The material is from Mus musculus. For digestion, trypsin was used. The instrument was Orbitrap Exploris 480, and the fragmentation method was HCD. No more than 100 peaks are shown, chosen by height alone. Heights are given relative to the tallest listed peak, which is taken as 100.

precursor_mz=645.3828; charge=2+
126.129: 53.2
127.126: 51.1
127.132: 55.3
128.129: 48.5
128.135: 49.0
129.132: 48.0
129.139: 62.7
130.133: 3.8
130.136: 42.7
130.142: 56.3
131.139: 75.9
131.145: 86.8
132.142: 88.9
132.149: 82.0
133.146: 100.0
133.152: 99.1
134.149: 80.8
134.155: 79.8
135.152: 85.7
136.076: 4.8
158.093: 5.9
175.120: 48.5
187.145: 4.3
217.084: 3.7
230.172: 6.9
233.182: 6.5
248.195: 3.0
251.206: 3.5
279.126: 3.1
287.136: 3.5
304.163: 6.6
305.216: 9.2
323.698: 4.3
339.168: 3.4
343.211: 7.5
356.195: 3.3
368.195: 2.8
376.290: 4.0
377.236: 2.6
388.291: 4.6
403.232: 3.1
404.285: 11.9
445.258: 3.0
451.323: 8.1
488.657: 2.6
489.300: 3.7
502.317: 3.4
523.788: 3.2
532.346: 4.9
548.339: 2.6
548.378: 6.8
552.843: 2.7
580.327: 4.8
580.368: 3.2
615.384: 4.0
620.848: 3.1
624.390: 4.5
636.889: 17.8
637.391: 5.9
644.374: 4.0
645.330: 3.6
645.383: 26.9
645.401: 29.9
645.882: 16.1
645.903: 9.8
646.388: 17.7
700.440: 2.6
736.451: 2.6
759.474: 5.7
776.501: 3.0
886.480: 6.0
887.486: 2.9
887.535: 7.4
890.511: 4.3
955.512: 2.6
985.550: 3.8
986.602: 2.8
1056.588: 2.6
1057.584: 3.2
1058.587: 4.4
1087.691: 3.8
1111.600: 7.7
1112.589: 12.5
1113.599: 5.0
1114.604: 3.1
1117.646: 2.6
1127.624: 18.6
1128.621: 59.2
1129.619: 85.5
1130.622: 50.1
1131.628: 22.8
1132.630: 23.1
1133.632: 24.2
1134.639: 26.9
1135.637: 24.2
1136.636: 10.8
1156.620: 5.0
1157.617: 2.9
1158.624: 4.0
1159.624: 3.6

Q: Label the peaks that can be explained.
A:
| m/z | ion |
|---|---|
| 126.129 | reporter ion |
| 127.126 | reporter ion |
| 127.132 | reporter ion |
| 128.129 | reporter ion |
| 128.135 | reporter ion |
| 129.132 | reporter ion |
| 129.139 | reporter ion |
| 130.133 | reporter ion |
| 130.136 | reporter ion |
| 130.142 | reporter ion |
| 131.139 | reporter ion |
| 131.145 | reporter ion |
| 132.142 | reporter ion |
| 132.149 | reporter ion |
| 133.146 | reporter ion |
| 133.152 | reporter ion |
| 134.149 | reporter ion |
| 134.155 | reporter ion |
| 135.152 | reporter ion |
| 158.093 | y1-17 |
| 175.120 | y1 |
| 287.136 | y2-17 |
| 304.163 | y2 |
| 305.216 | cleaved tag |
| 376.290 | a1 |
| 403.232 | y3 |
| 404.285 | b1 |
| 532.346 | b2 |
| 645.383 | prec(2+) |
| 645.882 | prec(2+) isotope |
| 646.388 | prec(2+) 2nd isotope |
| 759.474 | b4 |
| 886.480 | y7 |
| 887.486 | y7 isotope |
| 887.535 | b5 |
| 986.602 | b6 |

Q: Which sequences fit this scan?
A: [+304.2071]-VQNLQVER
Posterior probability: 98%

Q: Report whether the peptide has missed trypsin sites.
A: No site was missed.

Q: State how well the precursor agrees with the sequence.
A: The calculated value is m/z 645.3785, and the resulting error is +6.7 ppm.

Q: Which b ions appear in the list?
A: b1, b2, b4, b5 and b6.